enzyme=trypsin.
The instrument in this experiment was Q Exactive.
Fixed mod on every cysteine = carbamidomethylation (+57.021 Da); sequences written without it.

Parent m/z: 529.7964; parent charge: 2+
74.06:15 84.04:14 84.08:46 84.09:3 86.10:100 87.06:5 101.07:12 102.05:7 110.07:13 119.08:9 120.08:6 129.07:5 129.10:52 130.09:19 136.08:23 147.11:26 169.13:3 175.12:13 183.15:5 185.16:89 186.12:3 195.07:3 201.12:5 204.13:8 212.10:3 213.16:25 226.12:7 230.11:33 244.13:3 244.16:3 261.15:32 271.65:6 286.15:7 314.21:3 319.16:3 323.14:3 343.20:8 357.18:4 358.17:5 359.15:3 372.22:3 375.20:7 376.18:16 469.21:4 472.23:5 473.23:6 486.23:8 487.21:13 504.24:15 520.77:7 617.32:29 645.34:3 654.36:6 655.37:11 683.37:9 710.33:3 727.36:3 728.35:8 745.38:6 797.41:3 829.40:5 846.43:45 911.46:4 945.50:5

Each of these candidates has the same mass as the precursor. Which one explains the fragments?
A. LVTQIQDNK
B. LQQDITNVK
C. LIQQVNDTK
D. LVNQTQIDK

A.

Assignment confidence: 0.99
Peak assignments:
mz,ion
147.11,y1
261.15,y2
376.18,y3
504.24,y4
617.32,y5
745.38,y6
846.43,y7
945.50,y8
213.16,b2
314.21,b3
129.10,y1-H2O
130.09,y1-NH3
244.13,y2-NH3
358.17,y3-H2O
359.15,y3-NH3
486.23,y4-H2O
487.21,y4-NH3
727.36,y6-H2O
728.35,y6-NH3
829.40,y7-NH3
185.16,a2
201.12,internal-VT
212.10,internal-TQ-H2O
230.11,internal-TQ
343.20,internal-TQI
357.18,internal-IQD
74.06,immonium T
84.04,immonium Q-NH3
84.08,immonium K-NH3
86.10,immonium L/I
87.06,immonium N
101.07,immonium Q